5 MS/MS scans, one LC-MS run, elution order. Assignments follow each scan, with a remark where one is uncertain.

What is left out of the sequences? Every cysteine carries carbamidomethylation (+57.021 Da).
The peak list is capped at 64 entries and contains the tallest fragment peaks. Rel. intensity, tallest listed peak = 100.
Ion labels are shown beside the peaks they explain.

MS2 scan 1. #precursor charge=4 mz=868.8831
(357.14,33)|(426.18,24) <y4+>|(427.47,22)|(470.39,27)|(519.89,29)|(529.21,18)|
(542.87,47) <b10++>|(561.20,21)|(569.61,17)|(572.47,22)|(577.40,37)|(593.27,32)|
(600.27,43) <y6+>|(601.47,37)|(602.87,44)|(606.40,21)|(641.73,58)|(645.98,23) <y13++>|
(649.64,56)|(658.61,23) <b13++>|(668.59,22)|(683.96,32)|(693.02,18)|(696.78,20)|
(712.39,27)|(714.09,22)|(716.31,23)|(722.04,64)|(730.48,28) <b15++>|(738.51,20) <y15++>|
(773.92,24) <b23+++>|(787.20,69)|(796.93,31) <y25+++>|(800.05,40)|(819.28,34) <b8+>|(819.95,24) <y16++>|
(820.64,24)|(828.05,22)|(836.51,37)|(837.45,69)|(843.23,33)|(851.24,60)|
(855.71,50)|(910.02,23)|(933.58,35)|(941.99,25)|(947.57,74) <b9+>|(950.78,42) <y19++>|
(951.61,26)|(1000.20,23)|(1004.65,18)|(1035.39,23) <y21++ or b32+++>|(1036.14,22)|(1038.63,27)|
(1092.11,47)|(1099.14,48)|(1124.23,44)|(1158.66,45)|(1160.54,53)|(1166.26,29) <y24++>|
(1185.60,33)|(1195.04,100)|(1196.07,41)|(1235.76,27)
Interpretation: SGQSSRSEQHGSSSGLSSSYGQHGSGSHQSSGHGR via the M+1 peak (confidence 0.85) / something else (confidence 0.15)

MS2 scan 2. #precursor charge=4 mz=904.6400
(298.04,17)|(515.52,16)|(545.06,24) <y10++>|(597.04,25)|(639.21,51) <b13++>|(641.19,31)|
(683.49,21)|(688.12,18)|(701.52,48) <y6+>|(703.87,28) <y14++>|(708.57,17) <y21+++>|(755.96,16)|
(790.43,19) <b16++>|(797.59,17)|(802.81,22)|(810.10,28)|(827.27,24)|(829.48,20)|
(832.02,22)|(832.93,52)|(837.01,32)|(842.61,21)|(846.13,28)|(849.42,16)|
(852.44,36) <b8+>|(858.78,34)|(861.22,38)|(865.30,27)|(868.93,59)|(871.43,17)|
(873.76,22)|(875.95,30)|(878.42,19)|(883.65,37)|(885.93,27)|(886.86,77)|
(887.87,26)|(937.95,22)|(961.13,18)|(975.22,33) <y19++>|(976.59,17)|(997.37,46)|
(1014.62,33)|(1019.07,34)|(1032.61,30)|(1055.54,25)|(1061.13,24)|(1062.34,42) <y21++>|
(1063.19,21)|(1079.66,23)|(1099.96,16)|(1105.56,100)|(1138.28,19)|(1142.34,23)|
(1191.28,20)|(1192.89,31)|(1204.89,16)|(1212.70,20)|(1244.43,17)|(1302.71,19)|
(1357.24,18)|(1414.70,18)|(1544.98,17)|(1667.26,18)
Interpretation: SSQSNYGQHGSGSSQSSGYGQHGSSSGQTTGFGQHR via the M+1 peak (confidence 0.55) / SSQSNYGQHGSGSSQSSGYGQ[Deamidated]HGSSSGQTTGFGQHR (confidence 0.15) / something else (confidence 0.30)

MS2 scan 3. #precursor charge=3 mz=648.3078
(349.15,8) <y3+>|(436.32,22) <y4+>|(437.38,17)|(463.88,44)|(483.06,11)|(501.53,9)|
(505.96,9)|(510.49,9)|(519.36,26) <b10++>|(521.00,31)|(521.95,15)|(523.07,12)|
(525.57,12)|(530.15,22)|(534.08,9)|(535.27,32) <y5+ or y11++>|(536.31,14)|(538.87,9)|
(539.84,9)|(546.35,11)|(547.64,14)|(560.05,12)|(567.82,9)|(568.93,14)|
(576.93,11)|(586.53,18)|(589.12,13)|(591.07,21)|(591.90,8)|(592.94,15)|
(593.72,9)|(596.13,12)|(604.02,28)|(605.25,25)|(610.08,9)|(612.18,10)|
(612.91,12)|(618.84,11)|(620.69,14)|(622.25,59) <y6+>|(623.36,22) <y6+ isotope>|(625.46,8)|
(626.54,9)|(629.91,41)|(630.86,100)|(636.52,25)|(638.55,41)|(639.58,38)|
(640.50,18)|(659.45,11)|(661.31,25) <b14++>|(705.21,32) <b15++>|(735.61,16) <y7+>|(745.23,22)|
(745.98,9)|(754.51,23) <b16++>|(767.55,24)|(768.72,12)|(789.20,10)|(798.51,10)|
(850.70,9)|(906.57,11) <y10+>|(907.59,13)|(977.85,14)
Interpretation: GGSCRAPSTYGGGLSVSSSR (confidence 0.90)

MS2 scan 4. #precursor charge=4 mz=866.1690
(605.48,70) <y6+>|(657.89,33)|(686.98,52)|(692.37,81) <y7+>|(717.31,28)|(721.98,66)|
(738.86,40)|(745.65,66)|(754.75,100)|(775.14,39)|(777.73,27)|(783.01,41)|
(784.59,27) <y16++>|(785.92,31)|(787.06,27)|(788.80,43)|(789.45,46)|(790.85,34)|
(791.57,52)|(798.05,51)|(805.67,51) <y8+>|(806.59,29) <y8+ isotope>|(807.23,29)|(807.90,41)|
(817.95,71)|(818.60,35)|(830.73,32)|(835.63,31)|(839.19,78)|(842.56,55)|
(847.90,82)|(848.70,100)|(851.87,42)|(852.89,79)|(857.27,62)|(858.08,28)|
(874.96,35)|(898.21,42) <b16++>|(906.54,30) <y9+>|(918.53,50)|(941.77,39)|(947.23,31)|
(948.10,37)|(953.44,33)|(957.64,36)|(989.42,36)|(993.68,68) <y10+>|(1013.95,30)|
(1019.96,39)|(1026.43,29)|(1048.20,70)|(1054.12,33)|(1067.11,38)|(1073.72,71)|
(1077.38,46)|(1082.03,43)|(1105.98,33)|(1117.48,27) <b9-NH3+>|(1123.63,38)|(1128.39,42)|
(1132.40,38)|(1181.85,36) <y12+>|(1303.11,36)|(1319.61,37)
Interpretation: LLEGEECRM[Oxidation]SGDLSSNVTVSVTSSTISSNVASK via the M+1 peak (confidence 0.90)

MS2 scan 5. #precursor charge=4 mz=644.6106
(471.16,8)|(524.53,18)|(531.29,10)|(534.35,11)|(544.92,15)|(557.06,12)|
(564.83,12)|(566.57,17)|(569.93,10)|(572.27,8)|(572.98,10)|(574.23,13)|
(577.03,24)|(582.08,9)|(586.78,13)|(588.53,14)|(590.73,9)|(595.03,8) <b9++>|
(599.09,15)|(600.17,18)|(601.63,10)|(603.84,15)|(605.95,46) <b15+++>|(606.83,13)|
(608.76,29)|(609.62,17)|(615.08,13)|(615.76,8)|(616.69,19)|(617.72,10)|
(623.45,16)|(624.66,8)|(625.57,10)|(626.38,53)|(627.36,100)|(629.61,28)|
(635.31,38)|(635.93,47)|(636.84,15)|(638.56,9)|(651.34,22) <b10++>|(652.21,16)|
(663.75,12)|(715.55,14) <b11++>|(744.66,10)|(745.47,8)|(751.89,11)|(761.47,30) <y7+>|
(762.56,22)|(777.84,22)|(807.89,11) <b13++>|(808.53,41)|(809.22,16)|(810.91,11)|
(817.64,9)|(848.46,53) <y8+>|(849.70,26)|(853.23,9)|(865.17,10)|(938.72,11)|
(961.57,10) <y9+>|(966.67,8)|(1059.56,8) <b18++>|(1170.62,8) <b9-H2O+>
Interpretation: RLYQ[Deamidated]EEIRVLQANISDTSVIVK (confidence 0.50) / RLYQEEIRVLQ[Deamidated]ANISDTSVIVK (confidence 0.10) / R[Deamidated]LYQEEIRVLQANISDTSVIVK (confidence 0.10) / RLYQEEIRVLQAN[Deamidated]ISDTSVIVK (confidence 0.05) / something else (confidence 0.25)
Same sequence; the site is what is uncertain.

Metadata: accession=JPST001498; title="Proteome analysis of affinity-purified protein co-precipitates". The sample is from Mus musculus. Conditions of this sample: strain: 3T3-L1; material: pre-adipocyte cells; treatment: empty vector control; extract: tandem affinity purification (anti-FLAG then anti-JMJD1A). enzyme=trypsin. Instrument | LTQ Orbitrap Elite. Fragment masses are of low resolution, good to about 0.5 m/z.